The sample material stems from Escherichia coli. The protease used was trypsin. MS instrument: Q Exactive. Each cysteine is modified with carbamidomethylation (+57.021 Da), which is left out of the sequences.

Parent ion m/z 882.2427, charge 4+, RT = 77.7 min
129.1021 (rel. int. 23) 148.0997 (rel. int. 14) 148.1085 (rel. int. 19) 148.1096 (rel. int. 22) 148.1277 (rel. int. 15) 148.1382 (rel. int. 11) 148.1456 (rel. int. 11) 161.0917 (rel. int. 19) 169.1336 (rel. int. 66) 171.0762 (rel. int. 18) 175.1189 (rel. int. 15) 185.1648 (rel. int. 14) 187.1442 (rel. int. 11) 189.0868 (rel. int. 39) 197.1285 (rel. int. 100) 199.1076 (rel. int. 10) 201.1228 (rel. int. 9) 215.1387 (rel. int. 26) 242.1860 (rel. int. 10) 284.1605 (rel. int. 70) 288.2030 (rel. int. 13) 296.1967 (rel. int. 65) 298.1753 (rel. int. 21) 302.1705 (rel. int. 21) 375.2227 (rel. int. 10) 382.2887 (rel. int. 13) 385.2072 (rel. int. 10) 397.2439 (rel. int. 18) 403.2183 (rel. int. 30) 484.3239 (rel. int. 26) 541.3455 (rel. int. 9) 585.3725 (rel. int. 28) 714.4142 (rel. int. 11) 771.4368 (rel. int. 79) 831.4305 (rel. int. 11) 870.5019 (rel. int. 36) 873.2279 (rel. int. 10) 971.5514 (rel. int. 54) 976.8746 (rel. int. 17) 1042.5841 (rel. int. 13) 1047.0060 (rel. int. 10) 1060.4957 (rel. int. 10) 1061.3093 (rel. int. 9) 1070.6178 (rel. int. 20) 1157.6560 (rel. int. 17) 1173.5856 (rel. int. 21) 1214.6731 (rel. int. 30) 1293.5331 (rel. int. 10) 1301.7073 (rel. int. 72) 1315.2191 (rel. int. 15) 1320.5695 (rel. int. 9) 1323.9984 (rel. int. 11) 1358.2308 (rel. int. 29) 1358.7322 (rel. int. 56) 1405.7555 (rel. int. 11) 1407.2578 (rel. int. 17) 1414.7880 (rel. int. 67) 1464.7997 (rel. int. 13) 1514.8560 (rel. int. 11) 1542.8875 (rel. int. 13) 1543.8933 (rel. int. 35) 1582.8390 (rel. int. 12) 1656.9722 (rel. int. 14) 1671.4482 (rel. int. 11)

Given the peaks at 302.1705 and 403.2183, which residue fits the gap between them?
A gap of 101.0478 fits threonine (T), residue mass 101.0477.

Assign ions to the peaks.
  161.0917 a2
  169.1336 internal PV-CO
  171.0762 b2-H2O
  175.1189 y1
  187.1442 internal TL-CO
  189.0868 b2
  197.1285 internal PV
  199.1076 internal TP
  201.1228 internal IS
  215.1387 internal TL
  242.1860 internal IK
  284.1605 b3-H2O
  288.2030 y2
  296.1967 internal PVV
  298.1753 internal TPV
  302.1705 b3
  375.2227 a4
  385.2072 b4-H2O
  397.2439 internal TPVV
  403.2183 b4
  484.3239 y4
  585.3725 y5
  714.4142 y6
  771.4368 y7
  870.5019 y8
  971.5514 y9
  1070.6178 y10
  1157.6560 y11
  1214.6731 y12
  1301.7073 y13
  1358.2308 y25²⁺
  1358.7322 y25²⁺ 13C
  1414.7880 y14
  1542.8875 y15

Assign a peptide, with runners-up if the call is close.
#1 STLTPVVISNMDEIKELIKLSGSVTVGETPVIR: very strong, 99%

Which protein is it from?
PTS system glucose-specific EIIA component (crr, P69783), residues 134 to 166.

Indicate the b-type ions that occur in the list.
b2, b3 and b4.

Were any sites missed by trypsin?
2, namely after K15 and K19.